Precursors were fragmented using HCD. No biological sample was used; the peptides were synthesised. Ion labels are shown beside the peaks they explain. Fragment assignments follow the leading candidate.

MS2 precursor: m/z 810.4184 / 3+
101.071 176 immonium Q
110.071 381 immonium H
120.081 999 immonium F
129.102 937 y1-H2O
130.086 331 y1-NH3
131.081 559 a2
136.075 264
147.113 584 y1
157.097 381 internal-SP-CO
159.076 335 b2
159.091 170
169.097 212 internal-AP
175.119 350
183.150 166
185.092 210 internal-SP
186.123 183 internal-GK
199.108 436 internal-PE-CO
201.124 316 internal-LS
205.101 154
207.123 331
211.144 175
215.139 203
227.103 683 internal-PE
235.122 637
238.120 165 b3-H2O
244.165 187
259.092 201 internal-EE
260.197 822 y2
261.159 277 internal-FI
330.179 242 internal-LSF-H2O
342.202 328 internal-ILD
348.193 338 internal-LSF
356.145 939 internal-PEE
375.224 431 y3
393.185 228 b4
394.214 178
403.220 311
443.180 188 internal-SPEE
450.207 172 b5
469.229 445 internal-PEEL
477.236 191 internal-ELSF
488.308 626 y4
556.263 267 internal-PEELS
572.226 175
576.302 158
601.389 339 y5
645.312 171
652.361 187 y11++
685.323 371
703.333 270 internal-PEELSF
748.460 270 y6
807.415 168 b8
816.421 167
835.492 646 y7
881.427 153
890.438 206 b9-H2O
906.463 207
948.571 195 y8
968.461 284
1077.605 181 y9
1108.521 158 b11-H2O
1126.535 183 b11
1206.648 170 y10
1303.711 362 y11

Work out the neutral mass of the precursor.
(m/z − 1.00728) × 3 = 2428.233 Da.

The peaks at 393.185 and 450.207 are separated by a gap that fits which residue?
A gap of 57.022 fits glycine (G), residue mass 57.021.

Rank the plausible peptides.
SAPHGKTQTMSPEELSFILDLK
Probability correct: 99%

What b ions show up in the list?
b2, b4, b5, b8 and b11.

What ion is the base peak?
The ion immonium F gives the peak at m/z 120.081; it corresponds to the immonium ion of phenylalanine.

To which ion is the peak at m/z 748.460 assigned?
Peak at m/z 748.460, assigned y6: the last 6 residues (FILDLK), charge 1+.